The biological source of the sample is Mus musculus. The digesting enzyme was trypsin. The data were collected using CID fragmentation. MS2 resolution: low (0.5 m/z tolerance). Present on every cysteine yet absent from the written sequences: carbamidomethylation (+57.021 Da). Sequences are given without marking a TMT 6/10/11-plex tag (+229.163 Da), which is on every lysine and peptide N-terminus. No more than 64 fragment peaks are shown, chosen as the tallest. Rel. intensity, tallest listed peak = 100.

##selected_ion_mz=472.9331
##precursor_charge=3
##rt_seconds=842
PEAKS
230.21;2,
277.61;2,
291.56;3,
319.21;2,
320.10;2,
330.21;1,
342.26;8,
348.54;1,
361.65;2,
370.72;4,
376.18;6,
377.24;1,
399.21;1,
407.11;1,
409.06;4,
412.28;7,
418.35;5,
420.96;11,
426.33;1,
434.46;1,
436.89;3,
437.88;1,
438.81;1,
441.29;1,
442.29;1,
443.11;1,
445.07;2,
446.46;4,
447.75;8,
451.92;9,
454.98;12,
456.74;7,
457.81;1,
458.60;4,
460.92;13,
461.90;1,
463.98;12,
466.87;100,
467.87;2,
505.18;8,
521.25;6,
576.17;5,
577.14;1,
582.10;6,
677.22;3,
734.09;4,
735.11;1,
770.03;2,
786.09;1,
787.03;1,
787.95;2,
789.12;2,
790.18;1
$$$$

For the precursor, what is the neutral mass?
First m/z − 1.00728, then × 3: 1415.777 Da.

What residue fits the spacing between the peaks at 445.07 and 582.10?
They sit 137.03 apart, and that matches histidine (H) (residue mass 137.06).

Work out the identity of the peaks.
m/z 376.18: y1 +K
m/z 505.18: y2 +E
m/z 576.17: y3 +A
m/z 677.22: y4 +T
m/z 445.07: b3 +TGG
m/z 582.10: b4 +H
m/z 291.56: b4(2+)
m/z 342.26: b5(2+) +T
m/z 370.72: b6(2+) +G
m/z 420.96: b7(2+) +T
m/z 456.74: b8(2+) +A
m/z 521.25: b9(2+) +E
m/z 466.87: p-H2O(3+)
m/z 377.24: y1 iso1
m/z 577.14: y3 iso1

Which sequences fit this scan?
1) TGGHTGTAEK: 0.99

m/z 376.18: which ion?
Ion y1 is the peak at m/z 376.18: the last residue (K), charge 1+.

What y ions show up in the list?
y1, y2, y3 and y4.

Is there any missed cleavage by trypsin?
No.

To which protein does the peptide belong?
Synaptotagmin XVI (Syt16, A0A217FL74), residues 58 to 67.